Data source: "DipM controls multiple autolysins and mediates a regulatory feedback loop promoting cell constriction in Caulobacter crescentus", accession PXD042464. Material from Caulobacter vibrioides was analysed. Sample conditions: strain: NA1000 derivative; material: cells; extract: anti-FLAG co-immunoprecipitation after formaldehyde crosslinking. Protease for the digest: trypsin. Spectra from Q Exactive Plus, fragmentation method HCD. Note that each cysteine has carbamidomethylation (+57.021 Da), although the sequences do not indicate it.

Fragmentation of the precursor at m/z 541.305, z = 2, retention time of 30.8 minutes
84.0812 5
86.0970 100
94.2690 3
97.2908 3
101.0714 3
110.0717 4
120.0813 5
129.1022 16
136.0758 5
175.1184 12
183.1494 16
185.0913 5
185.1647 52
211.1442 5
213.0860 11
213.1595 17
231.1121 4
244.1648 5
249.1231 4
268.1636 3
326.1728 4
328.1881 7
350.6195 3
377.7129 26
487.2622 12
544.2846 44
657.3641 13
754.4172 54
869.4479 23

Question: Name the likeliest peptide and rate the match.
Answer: IVDPLGGAPSR (confidence 0.99)

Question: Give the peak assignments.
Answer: 86.0970: imm. L/I | 754.4172: y8 | 185.1647: a2 | 544.2846: y6 | 377.7129: y8^2+ | 869.4479: y9 | 213.1595: b2 | 183.1494: internal PL-CO | 657.3641: y7 | 487.2622: y5 | 175.1184: y1 | 213.0860: internal DP | 328.1881: b3 | 185.0913: internal PS | 211.1442: internal PL | 326.1728: internal DPL | 268.1636: internal PLG

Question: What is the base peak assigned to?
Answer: Ion imm. L/I is the peak at m/z 86.0970: the immonium ion of leucine or isoleucine.

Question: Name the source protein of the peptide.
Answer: Cytochrome c oxidase assembly protein CtaG (ctaG, A0A0H3CBS6), residues 204 to 214.

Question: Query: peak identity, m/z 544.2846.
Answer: Identity of m/z 544.2846: y6 - the last 6 residues (GGAPSR), charge 1+.